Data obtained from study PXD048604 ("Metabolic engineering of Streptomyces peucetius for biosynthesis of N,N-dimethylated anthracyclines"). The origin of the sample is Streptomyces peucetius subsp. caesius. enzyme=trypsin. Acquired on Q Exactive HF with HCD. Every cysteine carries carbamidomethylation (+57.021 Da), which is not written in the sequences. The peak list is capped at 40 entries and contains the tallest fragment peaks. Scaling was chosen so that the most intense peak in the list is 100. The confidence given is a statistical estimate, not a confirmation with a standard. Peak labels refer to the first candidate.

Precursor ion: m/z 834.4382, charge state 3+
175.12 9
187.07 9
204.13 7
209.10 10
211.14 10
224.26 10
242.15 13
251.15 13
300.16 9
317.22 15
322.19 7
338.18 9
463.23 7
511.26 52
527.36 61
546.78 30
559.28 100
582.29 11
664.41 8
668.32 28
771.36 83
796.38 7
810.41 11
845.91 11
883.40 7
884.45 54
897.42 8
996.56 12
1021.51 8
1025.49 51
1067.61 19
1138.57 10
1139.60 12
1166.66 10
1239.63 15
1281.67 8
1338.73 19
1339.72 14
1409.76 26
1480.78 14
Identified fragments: b5 at 559.28; b7 at 771.36; y5 at 527.36; b8 at 884.45; b9++ at 511.26; b10++ at 546.78; b13++ at 668.32; y14 at 1409.76; y10 at 1067.61; y3 at 317.22; y15 at 1480.78; IH internal at 251.15; y9 at 996.56; b17++ at 845.91; y11 at 1166.66; PL internal at 211.14; HA internal at 209.10; b9 at 1021.51; y6 at 664.41; y2 at 204.13; PDIH internal at 463.23; IHA internal at 322.19
Candidate: LRSSDPDIHAAGDVANAFHPLLGK
Match confidence: 0.99
Also possible: none
Mods: none; Monoisotopic mass: 2500.2823 Da; Precursor error: +4.2 ppm; Bond coverage: 13 of 23; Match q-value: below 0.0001; Neutral mass: 2500.293 Da; Residues the ladder does not order: L1-D5, P6-D7, A11-D13, N16-A17, P20-L21, G23-K24